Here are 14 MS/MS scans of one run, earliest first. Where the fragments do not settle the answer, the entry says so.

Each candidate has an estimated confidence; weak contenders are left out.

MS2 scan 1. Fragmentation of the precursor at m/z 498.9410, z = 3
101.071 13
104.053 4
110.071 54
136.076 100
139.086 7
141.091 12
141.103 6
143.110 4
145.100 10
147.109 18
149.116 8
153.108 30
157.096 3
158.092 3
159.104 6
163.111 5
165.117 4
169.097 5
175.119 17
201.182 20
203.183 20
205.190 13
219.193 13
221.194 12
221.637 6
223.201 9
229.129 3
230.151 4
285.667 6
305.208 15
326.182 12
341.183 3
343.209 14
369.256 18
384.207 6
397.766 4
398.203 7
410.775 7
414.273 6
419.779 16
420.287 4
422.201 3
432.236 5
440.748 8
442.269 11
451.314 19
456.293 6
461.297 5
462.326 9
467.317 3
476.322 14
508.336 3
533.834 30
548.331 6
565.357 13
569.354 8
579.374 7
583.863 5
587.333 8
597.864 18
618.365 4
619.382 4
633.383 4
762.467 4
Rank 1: (+304.21)-HQQ(-17.03)NIMIPAR - 55% or (+304.21)-HQQN(-17.03)IMIPAR - 15% or (+304.21)-HQ(-17.03)QNIMIPAR - 5%
Interpreted peaks (first sequence):
imm(Q): 101.07
imm(M): 104.05
imm(H): 110.07
y1-NH3: 158.09
y1: 175.12
b1^2: 221.64
y2-NH3: 229.13
b2^2: 285.67
y3-NH3: 326.18
b3^2: 341.18
y3: 343.21
b4^2: 398.20
a1: 414.27
b1: 442.27
y4: 456.29
y5: 587.33

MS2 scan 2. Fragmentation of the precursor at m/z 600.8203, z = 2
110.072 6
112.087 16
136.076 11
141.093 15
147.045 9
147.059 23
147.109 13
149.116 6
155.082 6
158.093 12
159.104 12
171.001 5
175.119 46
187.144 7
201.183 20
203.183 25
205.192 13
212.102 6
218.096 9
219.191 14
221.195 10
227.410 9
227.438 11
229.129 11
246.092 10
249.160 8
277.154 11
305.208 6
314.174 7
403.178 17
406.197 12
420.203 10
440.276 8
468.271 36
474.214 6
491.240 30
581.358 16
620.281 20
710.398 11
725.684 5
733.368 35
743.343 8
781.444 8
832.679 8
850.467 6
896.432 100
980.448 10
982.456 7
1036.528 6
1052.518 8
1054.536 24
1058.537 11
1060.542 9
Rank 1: (+304.21)-YIEAC(+71.04)AR - 75%
Interpreted peaks:
imm(R-NH3): 112.09
imm(Y): 136.08
y1-NH3: 158.09
y1: 175.12
y2-NH3: 229.13
internal IEA: 314.17
y3-NH3: 403.18
y3: 420.20
a1: 440.28
b1: 468.27
y4-NH3: 474.21
y4: 491.24
b2: 581.36
y5: 620.28
b3: 710.40
y6: 733.37
b4: 781.44

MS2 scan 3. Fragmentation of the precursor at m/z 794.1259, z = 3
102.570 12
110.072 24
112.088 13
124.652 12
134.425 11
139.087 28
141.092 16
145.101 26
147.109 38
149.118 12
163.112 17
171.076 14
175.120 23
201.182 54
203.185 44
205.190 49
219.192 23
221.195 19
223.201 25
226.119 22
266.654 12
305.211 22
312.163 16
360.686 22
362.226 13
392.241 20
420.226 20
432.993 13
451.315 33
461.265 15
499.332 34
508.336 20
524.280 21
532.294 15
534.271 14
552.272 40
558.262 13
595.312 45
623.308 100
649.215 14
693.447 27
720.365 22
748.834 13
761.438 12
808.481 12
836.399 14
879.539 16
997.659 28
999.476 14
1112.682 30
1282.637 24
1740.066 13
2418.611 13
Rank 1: (+304.21)-SC(+57.02)APPPQLLN(+0.98)GK(+304.21)GK(+304.21) - 90%
Interpreted peaks:
tag ion: 305.21
b1: 392.24
y1: 451.32
y4^2: 499.33
y2: 508.34
a2: 524.28
b2: 552.27
a3: 595.31
b3: 623.31
b4: 720.37
y11^2: 879.54
y4: 997.66
y5: 1112.68

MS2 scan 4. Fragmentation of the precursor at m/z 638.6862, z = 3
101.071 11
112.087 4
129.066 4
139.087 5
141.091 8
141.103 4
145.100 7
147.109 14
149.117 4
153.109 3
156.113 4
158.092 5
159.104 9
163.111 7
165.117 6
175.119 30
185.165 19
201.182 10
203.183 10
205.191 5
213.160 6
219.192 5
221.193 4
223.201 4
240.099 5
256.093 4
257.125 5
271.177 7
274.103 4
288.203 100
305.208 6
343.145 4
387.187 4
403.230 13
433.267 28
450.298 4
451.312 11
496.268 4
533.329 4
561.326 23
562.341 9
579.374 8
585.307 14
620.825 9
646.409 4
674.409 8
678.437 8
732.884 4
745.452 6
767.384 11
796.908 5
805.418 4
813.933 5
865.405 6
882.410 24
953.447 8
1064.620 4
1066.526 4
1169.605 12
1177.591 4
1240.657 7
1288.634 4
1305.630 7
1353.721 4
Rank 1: (+304.21)-QQVP(+15.99)HVC(+57.02)AVRLMR - 30%
Interpreted peaks:
imm(Q): 101.07
imm(R-NH3): 112.09
y1-NH3: 158.09
y1: 175.12
b1: 433.27
a2: 533.33
b2: 561.33
b7^2: 585.31
b8^2: 620.83
y5: 674.41
y12-NH3^2: 732.88
y6: 745.45
b7: 1169.61
b8: 1240.66
y11: 1353.72

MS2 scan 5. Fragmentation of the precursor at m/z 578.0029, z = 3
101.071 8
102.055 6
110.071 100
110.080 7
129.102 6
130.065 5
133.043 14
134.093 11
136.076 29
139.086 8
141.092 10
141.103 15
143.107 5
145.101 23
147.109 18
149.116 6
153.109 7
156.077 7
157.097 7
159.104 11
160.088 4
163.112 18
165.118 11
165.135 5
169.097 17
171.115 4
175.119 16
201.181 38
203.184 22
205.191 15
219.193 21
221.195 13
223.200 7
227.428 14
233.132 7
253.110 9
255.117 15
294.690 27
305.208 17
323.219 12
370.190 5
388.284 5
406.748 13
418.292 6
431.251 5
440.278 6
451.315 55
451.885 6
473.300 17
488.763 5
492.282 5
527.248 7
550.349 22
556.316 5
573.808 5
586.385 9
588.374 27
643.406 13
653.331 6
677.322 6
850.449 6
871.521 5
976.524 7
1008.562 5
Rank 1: (+304.21)-PALGIDC(+57.02)LHK(+304.21) - 99%
Cleavage: one end was not made by the enzyme
Interpreted peaks:
imm(H): 110.07
imm(C(cam)): 133.04
y2^2: 294.69
y4^2: 431.25
y1: 451.32
b2: 473.30
y5^2: 488.76
y7^2: 573.81
b3: 586.39
y2: 588.37
b4: 643.41
b6: 871.52
y5: 976.52

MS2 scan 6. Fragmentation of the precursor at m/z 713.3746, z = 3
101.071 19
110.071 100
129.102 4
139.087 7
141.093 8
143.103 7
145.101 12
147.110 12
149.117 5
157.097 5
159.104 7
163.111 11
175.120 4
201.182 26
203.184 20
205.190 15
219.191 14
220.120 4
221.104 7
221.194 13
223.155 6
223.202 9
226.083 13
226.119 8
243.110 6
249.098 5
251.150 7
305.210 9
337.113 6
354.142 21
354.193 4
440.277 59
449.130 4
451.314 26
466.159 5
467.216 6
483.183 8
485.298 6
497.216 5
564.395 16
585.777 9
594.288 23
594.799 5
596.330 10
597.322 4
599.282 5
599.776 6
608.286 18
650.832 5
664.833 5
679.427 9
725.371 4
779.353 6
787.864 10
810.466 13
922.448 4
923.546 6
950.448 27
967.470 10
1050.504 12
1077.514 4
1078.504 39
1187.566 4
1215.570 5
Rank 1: (+304.21)-QNQEYQ(-17.03)HLMDIK(+304.21) - 25% or (+304.21)-QN(-17.03)QEYQHLMDIK(+304.21) - 20% or (+304.21)-Q(-17.03)NQEYQHLMDIK(+304.21) - 15% or (+304.21)-QNQ(-17.03)EYQHLMDIK(+304.21) - 15%
Interpreted peaks (first sequence):
imm(Q): 101.07
imm(H): 110.07
tag ion: 305.21
y1: 451.31
internal HLMD: 497.22
y2: 564.40
b7-H2O^2: 599.28
b7-NH3^2: 599.78
b7^2: 608.29
b8^2: 664.83
y3: 679.43
b10-NH3^2: 779.35
b10^2: 787.86
y4: 810.47
y5: 923.55
b5-NH3: 950.45
b5: 967.47
a6: 1050.50
b6: 1078.50
a7: 1187.57
b7: 1215.57

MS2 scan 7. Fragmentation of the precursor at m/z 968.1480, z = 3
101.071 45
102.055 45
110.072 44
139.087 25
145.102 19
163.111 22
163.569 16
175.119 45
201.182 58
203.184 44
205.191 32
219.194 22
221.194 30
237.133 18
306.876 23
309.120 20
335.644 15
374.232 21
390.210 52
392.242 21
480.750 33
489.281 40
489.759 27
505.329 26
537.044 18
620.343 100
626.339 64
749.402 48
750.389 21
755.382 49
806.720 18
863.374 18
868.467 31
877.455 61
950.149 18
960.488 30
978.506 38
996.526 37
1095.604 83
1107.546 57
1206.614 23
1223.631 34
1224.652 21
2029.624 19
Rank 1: (+304.21)-SLDEQTEQSENLQVQLEHVQSR at M+1 - 35% or (+304.21)-SLDEQTEQSEN(+0.98)LQVQLEHVQSR - 35% or (+304.21)-SLDEQTEQSENLQ(+0.98)VQLEHVQSR - 20% or (+304.21)-SLDEQTEQ(+0.98)SENLQVQLEHVQSR - 5%
Interpreted peaks (first sequence):
imm(Q): 101.07
imm(E): 102.06
imm(H): 110.07
y1: 175.12
internal HV: 237.13
y3: 390.21
b1: 392.24
y4: 489.28
y8-H2O^2: 489.76
b2: 505.33
y5: 626.34
b4: 749.40
y6: 755.38
y7: 868.47
b5: 877.46
b6-H2O: 960.49
b6: 978.51
y8: 996.53
y9: 1095.60
b7: 1107.55
y10-NH3: 1206.61
y10: 1223.63

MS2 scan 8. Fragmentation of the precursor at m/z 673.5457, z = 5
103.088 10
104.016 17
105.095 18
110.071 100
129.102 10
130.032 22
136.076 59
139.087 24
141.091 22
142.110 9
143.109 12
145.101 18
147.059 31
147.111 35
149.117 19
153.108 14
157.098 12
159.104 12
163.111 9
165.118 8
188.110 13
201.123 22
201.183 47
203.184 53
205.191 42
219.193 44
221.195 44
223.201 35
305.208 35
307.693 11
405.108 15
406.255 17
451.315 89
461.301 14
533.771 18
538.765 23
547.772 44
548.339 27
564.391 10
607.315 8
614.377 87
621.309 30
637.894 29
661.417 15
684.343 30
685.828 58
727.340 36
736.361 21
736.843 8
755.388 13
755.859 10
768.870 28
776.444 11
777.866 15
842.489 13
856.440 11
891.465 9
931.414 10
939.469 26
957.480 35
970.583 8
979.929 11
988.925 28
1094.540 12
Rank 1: (+304.21)-TYDATTHFETTC(+71.04)DDIK(+304.21)DIYK(+304.21) - 70%
Interpreted peaks:
imm(H): 110.07
imm(Y): 136.08
y2^2: 307.69
internal C(+71.04)DD: 405.11
b1: 406.26
y1: 451.32
b7-H2O^2: 538.77
b7^2: 547.77
y2: 614.38
b8^2: 621.31
y5^2: 637.89
internal DIK(+304.21): 661.42
b3: 684.34
b9^2: 685.83
b10-H2O^2: 727.34
b10^2: 736.36
b4: 755.39
internal DDIK(+304.21): 776.44
b11-H2O^2: 777.87
y4: 842.49
b5: 856.44
b13^2: 931.41
b6-H2O: 939.47
b6: 957.48
b14-H2O^2: 979.93
b14^2: 988.93
b7: 1094.54

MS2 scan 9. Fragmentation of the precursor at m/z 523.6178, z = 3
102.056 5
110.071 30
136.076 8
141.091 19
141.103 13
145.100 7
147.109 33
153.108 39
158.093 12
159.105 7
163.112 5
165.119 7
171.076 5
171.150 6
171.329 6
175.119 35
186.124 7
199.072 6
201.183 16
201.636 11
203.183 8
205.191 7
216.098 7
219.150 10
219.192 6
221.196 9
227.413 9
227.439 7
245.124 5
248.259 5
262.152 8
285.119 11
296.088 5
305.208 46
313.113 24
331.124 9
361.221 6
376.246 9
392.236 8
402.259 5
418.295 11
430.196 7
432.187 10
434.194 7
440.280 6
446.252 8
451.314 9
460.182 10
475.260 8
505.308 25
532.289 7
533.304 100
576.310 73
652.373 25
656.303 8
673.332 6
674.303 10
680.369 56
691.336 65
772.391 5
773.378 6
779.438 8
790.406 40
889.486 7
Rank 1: (+304.21)-PMFVVN(+0.98)TNVSR - 98%
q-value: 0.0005
Interpreted peaks:
y1-NH3: 158.09
y1: 175.12
internal TN: 216.10
y2-NH3: 245.12
y2: 262.15
internal N(+0.98)TN-H2O: 313.11
internal N(+0.98)TN: 331.12
y3: 361.22
b1: 402.26
internal VN(+0.98)TN: 430.20
y4: 475.26
a2: 505.31
b2: 533.30
y5: 576.31
a3: 652.37
y6-H2O: 673.33
y6-NH3: 674.30
b3: 680.37
y6: 691.34
y7-H2O: 772.39
y7-NH3: 773.38
b4: 779.44
y7: 790.41
y8: 889.49

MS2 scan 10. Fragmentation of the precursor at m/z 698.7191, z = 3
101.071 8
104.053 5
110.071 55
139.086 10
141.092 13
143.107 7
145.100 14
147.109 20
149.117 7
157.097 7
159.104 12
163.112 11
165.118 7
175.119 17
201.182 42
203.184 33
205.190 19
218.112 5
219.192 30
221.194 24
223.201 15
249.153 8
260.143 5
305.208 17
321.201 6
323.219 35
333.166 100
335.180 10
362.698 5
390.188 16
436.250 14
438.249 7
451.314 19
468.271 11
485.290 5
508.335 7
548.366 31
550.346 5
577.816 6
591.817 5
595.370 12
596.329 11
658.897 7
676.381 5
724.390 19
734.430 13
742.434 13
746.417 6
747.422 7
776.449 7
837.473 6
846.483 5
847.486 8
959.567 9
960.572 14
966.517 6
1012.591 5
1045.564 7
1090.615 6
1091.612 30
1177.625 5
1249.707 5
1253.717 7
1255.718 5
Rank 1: (+304.21)-YQQLEGAGTVFGSK(+304.21) at M+1 - 90%
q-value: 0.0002
Interpreted peaks:
imm(Q): 101.07
tag ion: 305.21
y1: 451.31
b1: 468.27
y3: 595.37
b2: 596.33
y11-H2O^2: 676.38
b3: 724.39
y4: 742.43
b4: 837.47
b5: 966.52

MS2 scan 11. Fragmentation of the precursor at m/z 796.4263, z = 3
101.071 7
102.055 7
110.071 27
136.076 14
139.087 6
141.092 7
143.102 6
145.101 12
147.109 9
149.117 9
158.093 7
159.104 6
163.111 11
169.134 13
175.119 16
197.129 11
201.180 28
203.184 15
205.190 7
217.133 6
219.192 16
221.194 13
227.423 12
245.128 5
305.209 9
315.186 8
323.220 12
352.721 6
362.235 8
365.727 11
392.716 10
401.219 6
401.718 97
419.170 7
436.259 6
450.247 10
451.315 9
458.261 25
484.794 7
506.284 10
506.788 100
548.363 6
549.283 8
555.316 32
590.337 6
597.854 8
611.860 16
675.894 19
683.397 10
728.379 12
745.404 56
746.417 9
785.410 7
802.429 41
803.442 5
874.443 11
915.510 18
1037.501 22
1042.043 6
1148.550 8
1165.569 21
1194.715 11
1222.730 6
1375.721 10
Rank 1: (+304.21)-ERPDLPPIQYEPVLC(+71.04)SR - 75%
Interpreted peaks:
imm(Q): 101.07
imm(E): 102.06
imm(Y): 136.08
y1-NH3: 158.09
internal PV-CO: 169.13
y1: 175.12
internal PV: 197.13
y2-NH3: 245.13
b4-H2O^2: 392.72
b4^2: 401.72
y3-NH3: 419.17
b5^2: 458.26
b6^2: 506.79
y4: 549.28
b7^2: 555.32
b8^2: 611.86
b9^2: 675.89
y6-NH3: 728.38
y6: 745.40
b4-NH3: 785.41
b4: 802.43
y7: 874.44
b5: 915.51
y8: 1037.50
y9-NH3: 1148.55
y9: 1165.57
a8: 1194.72
b8: 1222.73
y11: 1375.72

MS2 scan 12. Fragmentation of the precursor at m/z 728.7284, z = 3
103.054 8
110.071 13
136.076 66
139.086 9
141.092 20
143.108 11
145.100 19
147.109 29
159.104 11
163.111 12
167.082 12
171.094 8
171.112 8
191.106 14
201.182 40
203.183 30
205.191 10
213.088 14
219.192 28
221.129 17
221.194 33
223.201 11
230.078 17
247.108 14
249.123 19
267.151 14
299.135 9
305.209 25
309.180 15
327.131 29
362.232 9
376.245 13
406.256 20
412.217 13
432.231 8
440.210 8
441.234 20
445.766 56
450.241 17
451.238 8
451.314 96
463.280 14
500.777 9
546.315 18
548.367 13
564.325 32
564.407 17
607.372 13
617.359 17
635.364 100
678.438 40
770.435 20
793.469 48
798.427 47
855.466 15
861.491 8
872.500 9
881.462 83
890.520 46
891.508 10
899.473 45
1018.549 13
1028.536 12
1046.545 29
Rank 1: (+304.21)-TGTAYTFFTPN(+0.98)NIK(+304.21) - 98%
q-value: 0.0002
Interpreted peaks:
imm(Y): 136.08
internal PN(+0.98): 213.09
internal TF-CO: 221.13
internal N(+0.98)N: 230.08
internal TF: 249.12
tag ion: 305.21
internal PN(+0.98)N: 327.13
b1: 406.26
internal PN(+0.98)NI: 440.21
y5^2: 445.77
y1: 451.31
b2: 463.28
b3-H2O: 546.32
b3: 564.33
y2: 564.41
a4: 607.37
b4-H2O: 617.36
b4: 635.36
y3: 678.44
a5: 770.44
y4: 793.47
b5: 798.43
b6-H2O: 881.46
y5: 890.52
b6: 899.47
a7: 1018.55
b7-H2O: 1028.54
b7: 1046.55

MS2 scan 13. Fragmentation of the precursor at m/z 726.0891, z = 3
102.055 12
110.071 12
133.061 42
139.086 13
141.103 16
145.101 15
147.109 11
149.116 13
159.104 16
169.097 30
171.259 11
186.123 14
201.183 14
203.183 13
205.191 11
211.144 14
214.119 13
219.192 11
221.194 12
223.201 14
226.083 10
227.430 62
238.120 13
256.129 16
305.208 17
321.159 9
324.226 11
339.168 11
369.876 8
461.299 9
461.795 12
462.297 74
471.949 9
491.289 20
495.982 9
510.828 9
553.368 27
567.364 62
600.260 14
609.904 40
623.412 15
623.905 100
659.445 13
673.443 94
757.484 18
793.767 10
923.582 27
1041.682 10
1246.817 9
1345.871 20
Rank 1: (+304.21)-WK(+304.21)PLLVPASTENVN - 99%
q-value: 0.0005
Cleavage: one end was not made by the enzyme
Interpreted peaks:
imm(E): 102.06
y1: 133.06
internal PA: 169.10
internal PL: 211.14
y2-H2O: 214.12
internal PAS: 256.13
tag ion: 305.21
internal PLL: 324.23
b2^2: 462.30
b1: 491.29
b3^2: 510.83
b4^2: 567.36
internal PASTEN: 600.26
b5^2: 623.91
b6^2: 673.44
b8^2: 757.48
b2: 923.58
b6: 1345.87

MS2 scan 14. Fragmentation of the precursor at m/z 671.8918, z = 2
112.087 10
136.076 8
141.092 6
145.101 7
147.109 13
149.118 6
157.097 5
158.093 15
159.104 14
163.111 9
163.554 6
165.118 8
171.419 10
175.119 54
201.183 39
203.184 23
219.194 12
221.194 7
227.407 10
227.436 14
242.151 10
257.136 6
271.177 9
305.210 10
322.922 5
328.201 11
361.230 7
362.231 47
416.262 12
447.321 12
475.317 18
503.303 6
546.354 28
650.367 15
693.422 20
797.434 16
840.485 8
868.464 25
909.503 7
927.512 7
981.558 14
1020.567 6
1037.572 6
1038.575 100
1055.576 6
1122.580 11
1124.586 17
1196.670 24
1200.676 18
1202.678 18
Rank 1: (+304.21)-GLAFFSAGLR - 99%
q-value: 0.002
Cleavage: one end was not made by the enzyme
Interpreted peaks:
imm(R-NH3): 112.09
y1-NH3: 158.09
y1: 175.12
internal AGL: 242.15
y2-NH3: 271.18
tag ion: 305.21
y3-NH3: 328.20
b1: 362.23
y4: 416.26
a2: 447.32
b2: 475.32
y5: 503.30
b3: 546.35
y6: 650.37
b4: 693.42
y7: 797.43
b5: 840.49
y8: 868.46
b6-H2O: 909.50
b6: 927.51
y9: 981.56
b8-H2O: 1037.57
b8: 1055.58

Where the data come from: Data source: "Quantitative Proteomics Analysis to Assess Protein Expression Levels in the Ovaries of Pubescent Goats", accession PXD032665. Sample from Capra hircus. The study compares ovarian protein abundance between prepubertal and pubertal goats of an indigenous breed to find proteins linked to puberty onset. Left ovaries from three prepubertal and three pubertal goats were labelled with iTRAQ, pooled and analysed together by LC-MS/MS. Sample details: strain: Anhui white goat; material: ovary; itraq mix: prepubertal and pubertal ovaries. Peptides were produced with trypsin as the protease. Instrument used: Q Exactive HF.